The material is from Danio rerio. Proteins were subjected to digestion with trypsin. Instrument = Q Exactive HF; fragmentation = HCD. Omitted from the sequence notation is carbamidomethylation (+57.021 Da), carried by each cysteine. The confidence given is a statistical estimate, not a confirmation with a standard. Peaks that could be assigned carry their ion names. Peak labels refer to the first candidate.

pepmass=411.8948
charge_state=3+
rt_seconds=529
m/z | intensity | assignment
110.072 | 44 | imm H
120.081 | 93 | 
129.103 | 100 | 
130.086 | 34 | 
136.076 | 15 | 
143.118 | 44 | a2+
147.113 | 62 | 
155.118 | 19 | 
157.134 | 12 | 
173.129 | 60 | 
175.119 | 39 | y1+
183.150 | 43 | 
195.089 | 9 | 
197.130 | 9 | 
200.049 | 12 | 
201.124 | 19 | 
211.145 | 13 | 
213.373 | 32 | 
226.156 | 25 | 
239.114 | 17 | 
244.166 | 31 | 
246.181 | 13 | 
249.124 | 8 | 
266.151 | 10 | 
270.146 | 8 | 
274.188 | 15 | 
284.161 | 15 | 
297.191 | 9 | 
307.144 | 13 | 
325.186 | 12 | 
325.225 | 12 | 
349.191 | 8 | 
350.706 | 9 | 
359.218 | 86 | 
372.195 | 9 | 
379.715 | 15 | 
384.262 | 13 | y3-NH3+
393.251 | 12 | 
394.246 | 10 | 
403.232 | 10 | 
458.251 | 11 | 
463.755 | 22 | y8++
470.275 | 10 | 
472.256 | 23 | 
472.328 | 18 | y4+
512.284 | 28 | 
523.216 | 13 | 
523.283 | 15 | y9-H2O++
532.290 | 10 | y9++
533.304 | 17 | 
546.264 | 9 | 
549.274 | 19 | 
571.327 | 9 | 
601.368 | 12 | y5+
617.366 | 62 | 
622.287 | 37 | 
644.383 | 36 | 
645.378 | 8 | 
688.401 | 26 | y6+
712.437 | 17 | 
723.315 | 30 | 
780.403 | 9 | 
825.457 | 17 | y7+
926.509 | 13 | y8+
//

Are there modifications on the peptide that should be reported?
None.

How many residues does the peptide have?
Its length is 11 residues.

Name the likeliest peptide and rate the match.
AVHTHSEALLR
ID confidence: 99%

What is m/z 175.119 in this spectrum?
Assignment for m/z 175.119: y1+, i.e. the last residue (R), charge 1+.

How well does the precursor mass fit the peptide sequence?
The expected m/z is 411.8948, making the error 0.0 ppm.